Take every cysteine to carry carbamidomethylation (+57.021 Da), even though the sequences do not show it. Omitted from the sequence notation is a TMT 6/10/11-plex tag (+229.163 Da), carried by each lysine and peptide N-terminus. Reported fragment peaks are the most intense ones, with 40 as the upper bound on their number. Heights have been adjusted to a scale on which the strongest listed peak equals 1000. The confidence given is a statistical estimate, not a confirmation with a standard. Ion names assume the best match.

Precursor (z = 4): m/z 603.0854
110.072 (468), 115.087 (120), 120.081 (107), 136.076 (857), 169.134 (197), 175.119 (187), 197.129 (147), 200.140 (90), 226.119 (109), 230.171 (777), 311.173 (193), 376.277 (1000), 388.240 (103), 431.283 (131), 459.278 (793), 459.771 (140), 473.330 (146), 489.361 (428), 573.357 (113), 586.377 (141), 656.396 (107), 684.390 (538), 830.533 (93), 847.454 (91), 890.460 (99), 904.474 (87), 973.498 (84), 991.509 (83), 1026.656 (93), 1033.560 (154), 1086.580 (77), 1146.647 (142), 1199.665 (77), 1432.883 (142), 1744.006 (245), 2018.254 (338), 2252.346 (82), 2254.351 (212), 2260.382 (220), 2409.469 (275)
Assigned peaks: 136.08 is immonium Y, 169.13 is int. PV-CO, 197.13 is int. PV, 226.12 is int. PQ, 230.17 is tag ion, 311.17 is int. PVN, 376.28 is y1, 388.24 is b2, 431.28 is a3, 459.28 is b3, 489.36 is y2, 586.38 is y3-NH3, 656.40 is a5, 684.39 is b5, 830.53 is y5, 847.45 is b6, 904.47 is b7, 973.50 is b8-H2O, 991.51 is b8, 1026.66 is y7
Peptide: TGAPQYGSYGTAPVNLNIK
ID confidence: 99%
Mods: only the fixed ones
Chemical formula: C103[13C]8H175N25[15N]2O32
Calculated monoisotopic mass: 2408.3106 Da
Share of listed intensity explained: 64%
From protein: Pre-mRNA 3'-end-processing factor FIP1 (FIP1L1, Q6UN15)
Position in protein: 105-123
Residues the ladder does not order: T1-G2, P4-Q5, Y9-A12, P13-V14, N15-N17

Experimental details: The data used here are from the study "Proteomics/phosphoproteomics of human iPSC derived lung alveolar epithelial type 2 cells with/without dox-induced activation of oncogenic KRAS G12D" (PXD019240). This one is from Homo sapiens. Conditions of this sample: strain: iPSC line with NKX2-1 GFP and SFTPC tdTomato reporters; material: iPSC-derived alveolar epithelial type 2 cells; genotype: doxycycline-inducible KRAS G12D in AAVS1; extract: whole proteome; tmt mix: doxycycline vs vehicle. The sample was digested using trypsin. Analysis was carried out on Q Exactive HF-X. Processing: isotope clusters collapsed and converted to charge 1; other peaks left as measured.